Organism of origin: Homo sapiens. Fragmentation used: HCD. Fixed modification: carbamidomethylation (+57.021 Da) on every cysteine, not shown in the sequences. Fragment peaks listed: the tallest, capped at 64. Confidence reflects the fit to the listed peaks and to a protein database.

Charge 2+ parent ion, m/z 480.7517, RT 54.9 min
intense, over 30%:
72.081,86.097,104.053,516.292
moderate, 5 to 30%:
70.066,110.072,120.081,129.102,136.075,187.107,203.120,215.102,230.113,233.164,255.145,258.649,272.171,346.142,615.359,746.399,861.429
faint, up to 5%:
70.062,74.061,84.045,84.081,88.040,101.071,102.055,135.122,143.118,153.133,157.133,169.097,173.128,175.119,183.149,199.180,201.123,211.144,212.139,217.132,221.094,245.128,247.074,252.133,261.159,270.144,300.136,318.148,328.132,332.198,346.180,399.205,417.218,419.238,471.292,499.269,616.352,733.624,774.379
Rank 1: VN[Deamidated]MVPFPR, 99%
Theoretical neutral mass: 959.4899 Da | Matched intensity: 73% | Precursor neutral mass: 959.489 Da | Order not fixed by the main ion series: none
Fragment matches: 516.292 = y_4; 104.053 = imm M; 72.081 = imm V; 215.102 = b_2; 346.142 = b_3; 746.399 = y_6; 70.066 = imm P; 255.145 = y_2-NH3; 861.429 = y_7; 187.107 = a_2; 615.359 = y_5; 272.171 = y_2; 258.649 = y_4 2+; 120.081 = imm F; 175.119 = y_1; 499.269 = y_4-NH3; 419.238 = y_3; 318.148 = a_3; 328.132 = b_3-H2O; 247.074 = int. N[Deamidated]M; 245.128 = int. PF; 217.132 = int. PF-CO